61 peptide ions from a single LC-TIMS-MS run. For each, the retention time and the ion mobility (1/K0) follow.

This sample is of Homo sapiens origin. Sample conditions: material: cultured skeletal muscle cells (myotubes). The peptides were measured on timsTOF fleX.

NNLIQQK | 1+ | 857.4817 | 8.8 min | 1.226
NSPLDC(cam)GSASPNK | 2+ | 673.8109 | 10.8 min | 0.875
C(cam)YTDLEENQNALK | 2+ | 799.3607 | 19.8 min | 0.952
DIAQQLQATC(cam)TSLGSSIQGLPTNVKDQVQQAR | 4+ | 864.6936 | 45.1 min | 0.962
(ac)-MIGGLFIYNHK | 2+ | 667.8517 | 46.0 min | 0.927
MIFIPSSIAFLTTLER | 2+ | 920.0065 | 59.9 min | 1.028
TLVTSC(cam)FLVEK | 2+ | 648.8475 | 31.0 min | 0.864
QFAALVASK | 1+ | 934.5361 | 19.8 min | 1.275
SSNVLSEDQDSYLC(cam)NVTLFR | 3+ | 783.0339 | 43.5 min | 0.903
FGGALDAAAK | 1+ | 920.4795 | 15.1 min | 1.273
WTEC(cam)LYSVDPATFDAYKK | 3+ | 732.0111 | 34.7 min | 0.893
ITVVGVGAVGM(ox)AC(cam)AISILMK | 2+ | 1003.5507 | 51.0 min | 1.089
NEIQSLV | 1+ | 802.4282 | 28.6 min | 1.179
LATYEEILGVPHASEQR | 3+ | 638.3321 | 29.4 min | 0.870
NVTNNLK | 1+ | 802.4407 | 7.5 min | 1.191
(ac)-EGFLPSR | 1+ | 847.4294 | 32.5 min | 1.211
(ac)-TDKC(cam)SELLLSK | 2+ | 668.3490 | 25.4 min | 0.878
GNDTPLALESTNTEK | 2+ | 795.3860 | 20.1 min | 0.941
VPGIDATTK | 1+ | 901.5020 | 13.0 min | 1.261
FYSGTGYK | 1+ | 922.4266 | 11.0 min | 1.264
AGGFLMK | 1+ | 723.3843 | 16.9 min | 1.123
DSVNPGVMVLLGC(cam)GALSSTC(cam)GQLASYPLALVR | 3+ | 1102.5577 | 61.2 min | 0.999
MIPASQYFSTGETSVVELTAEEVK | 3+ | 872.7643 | 49.1 min | 0.959
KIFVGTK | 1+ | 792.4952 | 8.5 min | 1.183
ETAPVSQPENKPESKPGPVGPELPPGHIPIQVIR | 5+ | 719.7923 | 30.0 min | 0.941
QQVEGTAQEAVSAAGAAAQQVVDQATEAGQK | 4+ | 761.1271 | 49.2 min | 0.908
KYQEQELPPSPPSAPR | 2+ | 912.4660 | 16.8 min | 0.991
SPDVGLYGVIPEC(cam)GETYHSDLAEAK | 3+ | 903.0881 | 34.4 min | 0.919
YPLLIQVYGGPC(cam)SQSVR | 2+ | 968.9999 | 38.7 min | 1.034
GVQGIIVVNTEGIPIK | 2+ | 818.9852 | 39.2 min | 1.015
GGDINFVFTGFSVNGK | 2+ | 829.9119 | 44.9 min | 0.971
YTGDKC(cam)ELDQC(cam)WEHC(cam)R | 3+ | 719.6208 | 15.0 min | 0.874
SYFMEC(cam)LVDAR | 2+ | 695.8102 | 35.8 min | 0.902
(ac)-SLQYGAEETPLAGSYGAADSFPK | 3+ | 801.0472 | 43.8 min | 0.997
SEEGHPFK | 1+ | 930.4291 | 2.5 min | 1.256
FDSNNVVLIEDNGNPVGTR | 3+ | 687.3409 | 31.4 min | 0.865
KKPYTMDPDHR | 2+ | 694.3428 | 2.5 min | 0.881
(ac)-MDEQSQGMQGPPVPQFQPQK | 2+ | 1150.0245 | 36.6 min | 1.111
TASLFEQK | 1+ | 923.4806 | 15.1 min | 1.263
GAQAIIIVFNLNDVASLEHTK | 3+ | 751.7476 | 51.2 min | 0.921
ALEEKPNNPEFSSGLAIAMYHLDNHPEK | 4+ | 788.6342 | 33.0 min | 0.912
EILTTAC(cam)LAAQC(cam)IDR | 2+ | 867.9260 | 32.2 min | 0.997
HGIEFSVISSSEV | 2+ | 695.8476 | 34.5 min | 0.881
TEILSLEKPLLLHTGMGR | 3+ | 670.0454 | 34.5 min | 0.872
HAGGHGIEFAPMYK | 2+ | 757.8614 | 17.8 min | 0.929
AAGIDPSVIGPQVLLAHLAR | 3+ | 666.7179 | 50.2 min | 0.871
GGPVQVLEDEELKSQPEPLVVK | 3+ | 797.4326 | 35.7 min | 0.926
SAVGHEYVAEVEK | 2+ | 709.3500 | 13.5 min | 0.916
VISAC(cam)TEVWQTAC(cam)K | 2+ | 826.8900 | 25.2 min | 0.963
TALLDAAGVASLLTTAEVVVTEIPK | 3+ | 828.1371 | 65.5 min | 0.965
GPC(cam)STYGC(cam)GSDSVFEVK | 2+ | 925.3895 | 24.5 min | 1.006
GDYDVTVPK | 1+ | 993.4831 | 17.2 min | 1.273
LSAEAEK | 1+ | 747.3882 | 2.5 min | 1.133
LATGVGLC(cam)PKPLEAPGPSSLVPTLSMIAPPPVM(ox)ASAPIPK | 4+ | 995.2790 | 55.7 min | 0.932
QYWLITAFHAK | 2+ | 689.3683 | 34.6 min | 0.918
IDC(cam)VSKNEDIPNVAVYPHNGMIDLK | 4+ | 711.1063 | 32.3 min | 0.888
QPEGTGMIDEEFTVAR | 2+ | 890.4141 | 30.3 min | 1.003
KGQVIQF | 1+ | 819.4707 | 20.1 min | 1.187
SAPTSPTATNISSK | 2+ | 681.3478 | 11.4 min | 0.873
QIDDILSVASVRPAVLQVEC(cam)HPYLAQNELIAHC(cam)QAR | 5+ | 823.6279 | 45.3 min | 0.982
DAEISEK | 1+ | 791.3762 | 12.4 min | 1.172